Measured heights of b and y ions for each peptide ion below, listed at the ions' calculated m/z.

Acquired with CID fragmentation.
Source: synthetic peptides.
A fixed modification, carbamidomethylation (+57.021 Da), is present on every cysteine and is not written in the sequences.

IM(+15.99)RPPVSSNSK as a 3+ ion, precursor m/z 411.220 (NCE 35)
147.113;1 (y1),174.598;1 (y3^2)
209.118;1 (b3^2),218.114;1 (y4^2)
234.145;1 (y2),257.644;3 (b4^2)
261.127;7 (b2),306.170;13 (b5^2)
311.164;1 (y6^2),348.188;2 (y3)
355.705;23 (b6^2),359.690;2 (y7^2)
399.221;7 (b7^2),408.217;1 (y8^2)
417.228;2 (b3),435.220;6 (y4)
442.737;1 (b8^2),486.267;53 (y9^2)
499.758;4 (b9^2),514.281;2 (b4)
522.252;57 (y5),543.274;7 (b10^2)
559.785;100 (y10^2),611.333;1 (b5)
621.320;5 (y6),710.402;2 (b6)
718.373;2 (y7),797.434;1 (b7)
815.426;1 (y8),884.466;1 (b8)
971.527;1 (y9),998.509;1 (b9)

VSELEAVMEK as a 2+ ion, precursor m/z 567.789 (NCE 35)
187.108;4 (b2),276.155;52 (y2)
289.154;1 (y5^2),316.150;1 (b3)
353.676;1 (y6^2),407.196;3 (y3)
410.218;2 (y7^2),429.234;2 (b4)
474.739;7 (y8^2),506.264;4 (y4)
518.255;100 (y9^2),577.301;2 (y5)
629.314;4 (b6),706.344;1 (y6)
728.383;1 (b7),819.428;5 (y7)
859.423;39 (b8),988.466;11 (b9)
1035.503;1 (y9)

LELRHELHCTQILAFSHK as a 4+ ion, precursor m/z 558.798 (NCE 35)
186.106;3 (y3^2),197.108;1 (y5^3)
217.131;1 (b5^3),243.134;3 (b2)
259.640;3 (y4^2),260.145;3 (b6^3)
272.497;1 (y7^3),284.172;3 (y2)
295.158;8 (y5^2),315.184;2 (y8^3)
325.193;1 (b5^2),343.526;2 (b8^3)
348.866;1 (y9^3),351.700;8 (y6^2)
356.218;3 (b3),371.204;10 (y3)
389.714;5 (b6^2),396.870;2 (b9^3)
402.210;2 (y10^3),408.242;4 (y7^2)
430.552;5 (b10^3),446.256;7 (b7^2)
447.896;2 (y11^3),472.272;4 (y8^2)
473.238;55 (b11^3),485.591;15 (y12^3)
510.933;16 (b12^3),512.319;3 (b4)
514.785;9 (b8^2),518.272;37 (y4)
522.795;8 (y9^2),528.605;5 (y13^3)
572.307;2 (b14^3),574.291;3 (y14^3)
589.309;93 (y5),602.811;6 (y10^2)
621.330;1 (b15^3),645.325;7 (b10^2)
649.378;2 (b5),664.020;14 (y16^3)
671.340;17 (y11^2),696.027;12 (b17^3)
702.393;42 (y6),707.034;5 (y17^3)
709.354;64 (b11^2),727.882;2 (y12^2)
765.896;100 (b12^2),778.421;10 (b6)
792.404;2 (y13^2),815.477;6 (y7)
822.438;30 (b13^2),857.956;14 (b14^2)
860.933;1 (y14^2),891.505;3 (b7)
931.491;2 (b15^2),943.536;1 (y8)
1028.564;1 (b8)

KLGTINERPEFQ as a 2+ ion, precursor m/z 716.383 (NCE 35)
242.186;7 (b2),294.145;5 (y2)
299.208;4 (b3),314.195;2 (b6^2)
400.255;4 (b4),403.196;1 (y6^2)
423.187;2 (y3),460.217;1 (y7^2)
505.293;4 (b9^2),513.340;11 (b5)
520.240;15 (y4),567.283;3 (y9^2)
569.814;46 (b10^2),627.382;11 (b6)
643.349;71 (b11^2),652.336;22 (y11^2)
676.341;39 (y5),756.425;13 (b7)
805.384;19 (y6),912.526;26 (b8)
919.427;65 (y7),1009.579;9 (b9)
1032.511;35 (y8),1133.559;15 (y9)
1138.621;7 (b10),1190.580;100 (y10)
1285.690;22 (b11),1303.664;52 (y11)

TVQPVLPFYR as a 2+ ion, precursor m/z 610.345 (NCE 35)
175.119;1 (y1),201.123;6 (b2)
329.182;24 (b3),338.182;1 (y2)
348.197;1 (y5^2),397.732;1 (y6^2)
426.235;2 (b4),446.258;3 (y7^2)
485.251;1 (y3),510.287;85 (y8^2)
525.303;4 (b5),559.821;1 (y9^2)
582.303;61 (y4),638.387;10 (b6)
695.388;7 (y5),735.440;1 (b7)
794.456;11 (y6),882.508;1 (b8)
891.509;100 (y7),1019.567;7 (y8)
1045.572;1 (b9)

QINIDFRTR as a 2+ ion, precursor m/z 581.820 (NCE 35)
175.119;8 (y1),242.150;17 (b2)
276.167;15 (y2),290.172;100 (y4^2)
347.685;5 (y5^2),356.193;18 (b3)
404.227;3 (y6^2),432.268;7 (y3)
444.240;2 (b7^2),461.249;45 (y7^2)
469.277;11 (b4),494.764;10 (b8^2)
517.791;30 (y8^2),579.336;1 (y4)
584.304;1 (b5),694.363;35 (y5)
731.372;4 (b6),807.447;13 (y6)
887.473;15 (b7),921.490;23 (y7)
988.521;20 (b8),1034.574;1 (y8)

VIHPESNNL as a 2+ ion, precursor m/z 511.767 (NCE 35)
213.160;3 (b2),224.139;1 (b4^2)
246.145;5 (y2),332.177;1 (b6^2)
350.219;10 (b3),360.188;1 (y3)
405.691;3 (y7^2),446.220;100 (b8^2)
447.220;83 (y4),447.271;83 (b4)
462.233;43 (y8^2),576.262;4 (y5)
576.314;4 (b5),663.346;3 (b6)
673.315;11 (y6),777.389;14 (b7)
810.374;4 (y7),891.432;40 (b8)
923.458;1 (y8)

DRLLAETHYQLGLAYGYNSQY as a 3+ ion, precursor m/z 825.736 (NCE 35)
249.655;1 (b4^2),272.135;1 (b2)
285.174;1 (b5^2),310.140;3 (y2)
385.219;1 (b3),397.172;3 (y3)
468.749;2 (b8^2),498.303;2 (b4)
511.215;5 (y4),550.280;7 (b9^2)
569.341;2 (b5),614.309;12 (b10^2)
670.852;20 (b11^2),674.278;2 (y5)
698.383;4 (b6),699.362;9 (b12^2)
731.299;16 (y6),755.904;58 (b13^2)
791.423;100 (b14^2),799.431;1 (b7)
838.889;1 (y14^2),872.954;88 (b15^2)
889.413;1 (y15^2),894.363;21 (y7)
901.465;23 (b16^2),936.490;1 (b8)
965.400;17 (y8),982.997;59 (b17^2)
1040.018;41 (b18^2),1078.484;2 (y9)
1083.534;28 (b19^2),1099.553;1 (b9)
1102.537;1 (y19^2),1135.505;5 (y10)
1147.564;32 (b20^2),1180.587;1 (y20^2)
1227.612;1 (b10),1248.589;2 (y11)
1340.696;1 (b11),1376.648;1 (y12)
1397.717;1 (b12),1510.801;1 (b13)
1581.838;1 (b14),1744.902;1 (b15)
1801.923;1 (b16)

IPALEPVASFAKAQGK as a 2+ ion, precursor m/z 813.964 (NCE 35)
282.181;7 (b3),332.193;1 (y3)
395.265;4 (b4),403.230;4 (y4)
418.735;1 (y8^2),454.253;1 (y9^2)
503.788;1 (y10^2),524.308;26 (b5)
531.325;3 (y5),552.314;8 (y11^2)
602.362;3 (y6),612.853;1 (b12^2)
616.835;3 (y12^2),621.361;1 (b6)
648.372;1 (b13^2),673.377;5 (y13^2)
708.896;7 (y14^2),712.401;2 (b14^2)
720.429;4 (b7),740.912;2 (b15^2)
749.430;9 (y7),757.422;41 (y15^2)
791.466;5 (b8),836.462;7 (y8)
878.498;1 (b9),907.500;9 (y9)
1006.568;3 (y10),1025.567;2 (b10)
1096.604;3 (b11),1103.621;100 (y11)
1224.699;3 (b12),1232.663;18 (y12)
1295.736;3 (b13),1345.747;3 (y13)
1416.785;5 (y14),1423.794;3 (b14)
1480.816;1 (b15),1513.837;1 (y15)

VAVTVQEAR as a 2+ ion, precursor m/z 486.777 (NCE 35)
171.113;26 (b2),175.119;4 (y1)
246.156;12 (y2),270.181;23 (b3)
301.666;1 (y5^2),352.190;1 (y6^2)
371.229;20 (b4),375.199;18 (y3)
401.725;69 (y7^2),437.243;4 (y8^2)
470.297;31 (b5),503.257;72 (y4)
598.356;8 (b6),602.326;34 (y5)
703.373;100 (y6),727.398;9 (b7)
798.436;5 (b8),802.442;67 (y7)
873.479;6 (y8)

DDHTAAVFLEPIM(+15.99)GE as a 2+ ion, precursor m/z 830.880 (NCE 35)
352.117;8 (y3),355.659;1 (b7^2)
368.120;1 (b3),429.193;1 (b8^2)
465.201;2 (y4),469.168;2 (b4)
485.735;1 (b9^2),540.205;2 (b5)
550.256;1 (b10^2),562.254;83 (y5)
598.783;1 (b11^2),611.242;9 (b6)
655.325;2 (b12^2),691.297;24 (y6)
710.310;60 (b7),728.842;16 (b13^2)
757.353;4 (b14^2),773.366;1 (y14^2)
804.381;10 (y7),857.379;15 (b8)
951.449;61 (y8),970.463;36 (b9)
1050.518;6 (y9),1099.505;100 (b10)
1121.555;3 (y10),1192.592;1 (y11)
1196.558;1 (b11),1293.640;1 (y12)
1309.642;8 (b12),1430.698;1 (y13)
1456.678;1 (b13),1513.699;1 (b14)

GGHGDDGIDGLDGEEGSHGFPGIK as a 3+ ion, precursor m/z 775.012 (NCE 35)
252.109;6 (b3),260.197;1 (y2)
270.096;1 (b6^2),281.173;1 (y5^2)
309.131;3 (b4),317.218;2 (y3)
355.149;1 (b8^2),378.214;7 (y7^2)
412.662;3 (b9^2),414.271;47 (y4)
421.730;3 (y8^2),424.158;8 (b5)
441.173;2 (b10^2),450.240;10 (y9^2)
497.715;3 (b11^2),514.762;8 (y10^2)
539.184;20 (b6),555.228;2 (b12^2)
561.340;9 (y5),579.283;4 (y11^2)
583.739;2 (b13^2),596.206;4 (b7)
607.794;59 (y12^2),618.361;32 (y6)
648.260;3 (b14^2),665.307;20 (y13^2)
709.290;19 (b8),712.782;3 (b15^2)
721.849;3 (y14^2),741.292;8 (b16^2)
750.360;71 (y15^2),755.420;18 (y7)
784.808;1 (b17^2),807.873;19 (y16^2)
824.317;33 (b9),842.452;8 (y8)
853.338;15 (b18^2),864.415;6 (y17^2)
881.338;18 (b10),881.849;18 (b19^2)
892.926;50 (y18^2),899.473;29 (y9)
950.440;26 (y19^2),955.383;70 (b20^2)
994.422;14 (b11),1003.909;4 (b21^2)
1007.953;22 (y20^2),1028.516;23 (y10)
1032.420;23 (b22^2),1036.464;100 (y21^2)
1088.962;33 (b23^2),1104.993;1 (y22^2)
1109.449;27 (b12),1133.504;1 (y23^2)
1157.559;4 (y11),1166.471;3 (b13)
1214.580;11 (y12),1295.513;5 (b14)
1329.607;9 (y13),1424.556;4 (b15)
1442.691;1 (y14),1481.578;2 (b16)
1499.713;3 (y15),1568.609;2 (b17)
1614.740;1 (y16),1705.668;1 (b18)
1727.823;1 (y17),1762.690;1 (b19)
1784.845;1 (y18),1909.758;1 (b20)

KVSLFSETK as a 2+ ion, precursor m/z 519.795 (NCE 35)
214.647;1 (b4^2),232.621;1 (y4^2)
248.160;46 (y2),306.155;1 (y5^2)
315.203;2 (b3),331.697;3 (b6^2)
406.213;1 (y7^2),428.287;6 (b4)
446.742;2 (b8^2),455.748;1 (y8^2)
464.235;15 (y4),575.355;7 (b5)
611.304;30 (y5),662.387;2 (b6)
724.388;16 (y6),791.430;56 (b7)
892.477;16 (b8),910.488;100 (y8)